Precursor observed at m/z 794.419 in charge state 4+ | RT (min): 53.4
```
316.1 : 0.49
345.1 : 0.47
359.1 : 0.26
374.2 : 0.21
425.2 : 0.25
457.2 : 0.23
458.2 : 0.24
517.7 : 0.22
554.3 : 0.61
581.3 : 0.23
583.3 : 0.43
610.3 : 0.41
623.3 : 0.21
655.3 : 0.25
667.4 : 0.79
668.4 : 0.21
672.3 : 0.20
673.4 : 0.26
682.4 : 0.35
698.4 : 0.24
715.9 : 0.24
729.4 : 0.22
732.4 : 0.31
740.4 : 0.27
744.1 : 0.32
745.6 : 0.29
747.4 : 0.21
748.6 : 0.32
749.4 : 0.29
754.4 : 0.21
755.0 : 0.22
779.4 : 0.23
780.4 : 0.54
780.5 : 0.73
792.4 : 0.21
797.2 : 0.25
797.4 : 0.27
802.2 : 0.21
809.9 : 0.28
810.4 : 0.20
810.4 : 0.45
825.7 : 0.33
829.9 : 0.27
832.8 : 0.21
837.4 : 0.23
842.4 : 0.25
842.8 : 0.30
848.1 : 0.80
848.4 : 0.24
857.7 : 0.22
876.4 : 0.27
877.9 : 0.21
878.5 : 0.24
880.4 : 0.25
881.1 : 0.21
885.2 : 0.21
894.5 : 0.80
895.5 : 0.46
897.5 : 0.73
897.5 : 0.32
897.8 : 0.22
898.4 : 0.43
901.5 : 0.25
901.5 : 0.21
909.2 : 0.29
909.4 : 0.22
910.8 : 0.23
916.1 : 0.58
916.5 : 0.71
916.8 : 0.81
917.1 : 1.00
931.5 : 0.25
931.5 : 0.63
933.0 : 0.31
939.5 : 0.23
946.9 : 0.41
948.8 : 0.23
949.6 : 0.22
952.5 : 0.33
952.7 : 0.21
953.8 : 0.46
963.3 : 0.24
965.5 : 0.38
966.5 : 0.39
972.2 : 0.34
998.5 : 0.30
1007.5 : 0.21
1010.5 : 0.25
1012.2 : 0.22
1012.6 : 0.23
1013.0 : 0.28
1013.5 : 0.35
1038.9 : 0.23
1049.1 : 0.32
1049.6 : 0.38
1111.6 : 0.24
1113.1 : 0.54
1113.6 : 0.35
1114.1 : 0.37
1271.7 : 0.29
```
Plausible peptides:
1. LAMIGM(ox)FGLEVQNHVTAQGPVANLIEHLR - 0.70
2. LAM(ox)IGMFGLEVQNHVTAQGPVANLIEHLR - 0.30
Localization is not certain.
Measured neutral mass: 3173.647 Da
Peaks accounted for for the first candidate:
316.1  b3
425.2  y3
458.2  a5
554.3  y4
667.4  y5
668.4  y5 isotope
779.4  b14²⁺
780.5  y6
809.9  y15²⁺
837.4  b8
848.1  y23³⁺
876.4  y7-H2O
878.5  y16²⁺
894.5  y7
895.5  y7 isotope
897.5  y24³⁺
916.5  y25³⁺
953.8  y26³⁺
965.5  y8
1007.5  b19²⁺
1049.1  y19²⁺
1113.1  y20²⁺
1271.7  y23²⁺

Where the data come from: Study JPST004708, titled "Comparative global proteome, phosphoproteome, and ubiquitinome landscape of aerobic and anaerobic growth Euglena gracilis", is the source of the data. The sample was prepared from Euglena gracilis. Guanidine lysis, reduction/alkylation, methanol/chloroform precipitation, Trypsin/Lys-C digestion; K-epsilon-GG peptide immunoaffinity enrichment; nanoElute 2 LC with timsTOF HT, 60 min DDA, FragPipe search. The proteins were cleaved with trypsin. Low-resolution MS/MS; allow 0.5 m/z on fragment masses.